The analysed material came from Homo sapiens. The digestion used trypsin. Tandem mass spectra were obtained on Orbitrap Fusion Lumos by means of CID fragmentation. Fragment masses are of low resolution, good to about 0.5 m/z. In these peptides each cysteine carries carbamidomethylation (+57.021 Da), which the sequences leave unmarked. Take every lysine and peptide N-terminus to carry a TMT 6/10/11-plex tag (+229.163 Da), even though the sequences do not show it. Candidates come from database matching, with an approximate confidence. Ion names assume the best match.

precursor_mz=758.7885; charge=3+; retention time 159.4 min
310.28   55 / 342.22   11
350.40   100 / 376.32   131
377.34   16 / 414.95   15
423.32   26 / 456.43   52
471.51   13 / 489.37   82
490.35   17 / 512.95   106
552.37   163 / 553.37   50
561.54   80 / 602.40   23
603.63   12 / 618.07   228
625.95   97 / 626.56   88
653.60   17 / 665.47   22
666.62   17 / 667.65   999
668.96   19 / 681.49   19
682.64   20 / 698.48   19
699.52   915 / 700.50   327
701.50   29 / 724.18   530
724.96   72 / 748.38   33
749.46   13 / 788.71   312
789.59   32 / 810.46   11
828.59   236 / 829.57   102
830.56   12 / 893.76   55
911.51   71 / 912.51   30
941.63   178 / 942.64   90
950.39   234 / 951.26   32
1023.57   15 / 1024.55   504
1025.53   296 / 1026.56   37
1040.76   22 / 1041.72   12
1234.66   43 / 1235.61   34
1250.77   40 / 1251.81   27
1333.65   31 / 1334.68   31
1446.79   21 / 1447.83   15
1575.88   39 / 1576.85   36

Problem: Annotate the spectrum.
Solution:
376.32  y1
489.37  y2
699.52  y4
350.40  y4++
828.59  y5
941.63  y6
1040.76  y7
1250.77  y9
625.95  y9++
748.38  b4
911.51  b5
1024.55  b6
512.95  b6++
561.54  b7++
1234.66  b8
618.07  b8++
1333.65  b9
667.65  b9++
1446.79  b10
724.18  b10++
1575.88  b11
788.71  b11++
893.76  b13++
950.39  b14++
552.37  b7-H2O++
377.34  y1 isotope
490.35  y2 isotope
700.50  y4 isotope
749.46  b4 isotope
829.57  y5 isotope
912.51  b5 isotope
942.64  y6 isotope
1025.53  b6 isotope
1041.72  y7 isotope
1235.61  b8 isotope
1251.81  y9 isotope
1334.68  b9 isotope
1447.83  b10 isotope
1576.85  b11 isotope

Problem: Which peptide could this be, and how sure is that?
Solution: DFQQYLPLVIEPLIK (99%)

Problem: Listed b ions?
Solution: b4, b5, b6, b7, b8, b9, b10, b11, b13 and b14.

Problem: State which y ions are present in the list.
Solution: y1, y2, y4, y5, y6, y7 and y9.